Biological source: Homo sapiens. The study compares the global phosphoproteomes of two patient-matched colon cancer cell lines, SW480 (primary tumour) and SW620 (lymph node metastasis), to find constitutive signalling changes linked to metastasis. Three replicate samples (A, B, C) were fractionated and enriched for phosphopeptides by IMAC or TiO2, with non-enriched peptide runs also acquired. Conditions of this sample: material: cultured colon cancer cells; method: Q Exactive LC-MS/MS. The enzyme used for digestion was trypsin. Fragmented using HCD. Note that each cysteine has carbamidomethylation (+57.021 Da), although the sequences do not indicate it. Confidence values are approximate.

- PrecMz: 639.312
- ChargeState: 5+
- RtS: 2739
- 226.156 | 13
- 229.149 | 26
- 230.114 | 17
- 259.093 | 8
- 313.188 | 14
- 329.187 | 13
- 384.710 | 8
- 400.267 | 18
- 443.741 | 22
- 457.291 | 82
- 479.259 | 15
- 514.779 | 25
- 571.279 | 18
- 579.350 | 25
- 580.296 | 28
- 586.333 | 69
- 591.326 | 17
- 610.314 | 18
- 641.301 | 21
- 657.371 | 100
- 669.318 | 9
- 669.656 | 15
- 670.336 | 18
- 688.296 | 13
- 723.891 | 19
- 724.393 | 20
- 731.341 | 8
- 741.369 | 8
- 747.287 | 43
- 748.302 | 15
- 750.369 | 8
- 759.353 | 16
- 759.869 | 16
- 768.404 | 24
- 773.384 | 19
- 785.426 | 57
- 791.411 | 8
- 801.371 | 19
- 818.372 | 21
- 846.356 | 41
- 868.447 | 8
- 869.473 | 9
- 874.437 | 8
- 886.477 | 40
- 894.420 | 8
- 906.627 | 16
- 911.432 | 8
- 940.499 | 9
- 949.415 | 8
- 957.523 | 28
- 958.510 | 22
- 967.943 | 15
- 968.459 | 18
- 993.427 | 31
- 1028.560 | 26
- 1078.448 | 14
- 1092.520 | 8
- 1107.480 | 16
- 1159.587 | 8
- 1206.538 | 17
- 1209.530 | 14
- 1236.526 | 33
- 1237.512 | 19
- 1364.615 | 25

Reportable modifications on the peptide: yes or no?
No modification to report.

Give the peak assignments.
ion	m/z
y3	400.267
y4	457.291
y4++	229.149
y5	586.333
y6	657.371
y6++	329.187
y7	785.426
y8	886.477
y8++	443.741
y9	957.523
y9++	479.259
y10	1028.560
y10++	514.779
y11	1159.587
y11++	580.296
y17+++	610.314
b7	747.287
b8	846.356
b9	993.427
b10	1107.480
b11	1236.526
b12	1364.615
b13++	731.341
b17++	967.943
y7-NH3	768.404
y7-NH3++	384.710
y8-H2O	868.447
y9-NH3	940.499
y14-NH3++	750.369
b16-H2O++	894.420
a8	818.372
KP internal	226.156
TQ internal	230.114
EE internal	259.093
KPS internal	313.188

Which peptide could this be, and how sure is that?
1. SADSDRDVFNEKPSKEEVMAATQAEGPKR, 0.99

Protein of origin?
Peptidylprolyl isomerase domain and WD repeat-containing protein 1 (PPWD1, Q96BP3), residues 461 to 489.